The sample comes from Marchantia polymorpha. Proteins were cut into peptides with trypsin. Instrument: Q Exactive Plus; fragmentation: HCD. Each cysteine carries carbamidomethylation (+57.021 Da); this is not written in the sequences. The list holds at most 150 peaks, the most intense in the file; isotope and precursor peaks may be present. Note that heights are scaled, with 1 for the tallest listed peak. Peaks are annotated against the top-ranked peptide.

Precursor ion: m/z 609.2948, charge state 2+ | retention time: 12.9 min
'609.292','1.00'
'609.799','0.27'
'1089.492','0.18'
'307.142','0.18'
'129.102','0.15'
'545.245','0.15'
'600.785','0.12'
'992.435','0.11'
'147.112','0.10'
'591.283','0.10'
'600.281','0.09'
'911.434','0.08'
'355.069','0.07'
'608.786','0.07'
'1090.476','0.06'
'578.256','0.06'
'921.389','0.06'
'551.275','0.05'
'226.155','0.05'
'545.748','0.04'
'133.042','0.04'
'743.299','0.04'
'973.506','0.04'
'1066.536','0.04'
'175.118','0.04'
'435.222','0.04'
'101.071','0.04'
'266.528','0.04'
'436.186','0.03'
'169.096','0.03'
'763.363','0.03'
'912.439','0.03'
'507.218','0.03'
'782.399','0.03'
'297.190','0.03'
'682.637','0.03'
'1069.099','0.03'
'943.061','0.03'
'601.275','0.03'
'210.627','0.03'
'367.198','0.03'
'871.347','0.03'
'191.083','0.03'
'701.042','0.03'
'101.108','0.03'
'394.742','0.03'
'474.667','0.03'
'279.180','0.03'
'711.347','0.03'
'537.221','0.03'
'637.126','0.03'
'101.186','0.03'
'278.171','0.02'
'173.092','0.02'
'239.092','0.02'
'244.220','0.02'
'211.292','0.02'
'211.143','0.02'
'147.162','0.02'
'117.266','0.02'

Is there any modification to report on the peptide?
No.

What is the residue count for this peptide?
The peptide has 11 residues.

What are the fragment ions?
y1 +K = 147.112, y2 +C = 307.142, y3 +E = 436.186, y4 +A = 507.218, y5 +A = 578.256, y8 +EDV = 921.389, y9 +A = 992.435, y10 +P = 1089.492, y10^2 = 545.245, b2 +KP = 226.155, b3 +A = 297.190, b8 = 782.399, b9 +E = 911.434, y1-H2O = 129.102, b3-H2O = 279.180, a1 = 101.108, parent-H2O^2 = 600.281, parent-NH3^2 = 600.785, parent^2 = 609.292, int(PA) = 169.096, immonium C(cam) = 133.042, y10^2 iso1 = 545.748, parent^2 iso1 = 609.799, b9 iso1 = 912.439

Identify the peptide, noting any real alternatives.
#1 KPAEDVAAECK 99%

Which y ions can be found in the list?
y1, y2, y3, y4, y5, y8, y9 and y10.